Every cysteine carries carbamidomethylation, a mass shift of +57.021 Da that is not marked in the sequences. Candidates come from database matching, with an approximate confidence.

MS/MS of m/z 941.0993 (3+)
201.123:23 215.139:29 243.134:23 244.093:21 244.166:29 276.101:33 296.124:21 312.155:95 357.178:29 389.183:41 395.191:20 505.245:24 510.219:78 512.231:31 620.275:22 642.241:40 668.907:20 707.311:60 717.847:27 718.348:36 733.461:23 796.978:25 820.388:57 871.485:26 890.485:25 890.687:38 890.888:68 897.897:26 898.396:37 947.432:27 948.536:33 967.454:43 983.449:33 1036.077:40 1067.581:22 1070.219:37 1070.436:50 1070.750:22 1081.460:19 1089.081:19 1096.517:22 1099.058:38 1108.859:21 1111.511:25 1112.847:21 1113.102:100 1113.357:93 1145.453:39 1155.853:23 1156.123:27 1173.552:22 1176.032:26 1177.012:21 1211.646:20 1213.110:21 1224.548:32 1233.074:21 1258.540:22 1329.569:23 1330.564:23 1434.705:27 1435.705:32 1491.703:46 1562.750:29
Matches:
- AIHM[Oxidation]ALDCCGIAGPLEQFISDTCPK via the M+1 peak, 90%
Monoisotopic mass: 2819.2751 Da
Share of listed intensity explained: 30%
Source protein: CD9 antigen (Cd9, P40240)
Position in protein: 143-167
Protein's organism: Mus musculus
Neutral mass: 2820.276 Da (M+1 peak)
Residues whose order the peaks leave open: A1-G10, P14-L15, E16-Q17, T22-C23, P24-K25
Assigned peaks: 244.17: y2, 505.25: y4, 620.28: y5, 707.31: y6, 820.39: y7, 967.45: y8, 1224.55: y10, 1434.71: y12, 717.85: y12^2+, 1491.70: y13, 1562.75: y14, 1145.45: b10, 1258.54: b11, 1329.57: b12, 1070.44: b9-H2O, 1081.46: b10-CH4SO, 718.35: y12^2+ iso1, 1330.56: b12 iso1, 1435.71: y12 iso1

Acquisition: The sample analysed here came from Mus musculus. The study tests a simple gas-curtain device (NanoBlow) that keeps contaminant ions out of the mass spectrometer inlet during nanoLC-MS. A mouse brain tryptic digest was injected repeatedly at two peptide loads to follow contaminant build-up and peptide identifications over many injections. The protein sample was treated with trypsin for digestion. Acquisition details: instrument Q Exactive, fragmentation HCD.